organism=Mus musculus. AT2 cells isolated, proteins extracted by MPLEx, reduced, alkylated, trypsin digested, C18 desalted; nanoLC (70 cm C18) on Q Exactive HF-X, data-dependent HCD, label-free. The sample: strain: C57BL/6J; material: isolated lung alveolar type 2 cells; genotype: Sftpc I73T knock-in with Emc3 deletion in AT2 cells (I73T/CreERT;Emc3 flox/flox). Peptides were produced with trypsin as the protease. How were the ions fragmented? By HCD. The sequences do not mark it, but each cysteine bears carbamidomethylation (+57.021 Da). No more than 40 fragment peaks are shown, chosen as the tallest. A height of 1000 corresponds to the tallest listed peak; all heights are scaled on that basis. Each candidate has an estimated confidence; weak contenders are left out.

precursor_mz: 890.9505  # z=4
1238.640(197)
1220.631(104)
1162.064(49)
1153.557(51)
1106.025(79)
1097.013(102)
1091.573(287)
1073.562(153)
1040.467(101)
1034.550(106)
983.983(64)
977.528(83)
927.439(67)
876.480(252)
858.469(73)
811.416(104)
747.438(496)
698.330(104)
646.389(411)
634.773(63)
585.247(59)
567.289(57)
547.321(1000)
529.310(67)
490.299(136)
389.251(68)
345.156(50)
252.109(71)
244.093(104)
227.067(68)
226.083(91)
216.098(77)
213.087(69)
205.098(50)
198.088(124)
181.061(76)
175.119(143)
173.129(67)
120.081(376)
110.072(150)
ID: QDPLSHFNMDTLLMTTHNLLFGGTETVGTTLR
Est. probability: 90%
Other possibilities: none found
PTMs: none; Elemental formula: C155H246N42O50S2; Precursor error: +8.1 ppm; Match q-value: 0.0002; Source protein: Cytochrome P450 2F2 (Cyp2f2, P33267); Species: Mus musculus; Order taken from the database: Q1-D2, P3-L20, T30-L31
Annotated peaks:
110.072	Imm-H
120.081	Imm-F
175.119	y1
205.098	int FG
213.087	int DP
216.098	a2
226.083	b2-H2O
227.067	b2-NH3
244.093	b2
252.109	int HN
389.251	y3
490.299	y4
529.310	y5-H2O
547.321	y5
634.773	b11-H2O++
646.389	y6
747.438	y7
876.480	y8
977.528	y9
1034.550	y10
1040.467	b18-NH3++
1073.562	y11-H2O
1091.573	y11
1097.013	b19-NH3++
1153.557	b20-NH3++
1162.064	b20++
1220.631	y12-H2O
1238.640	y12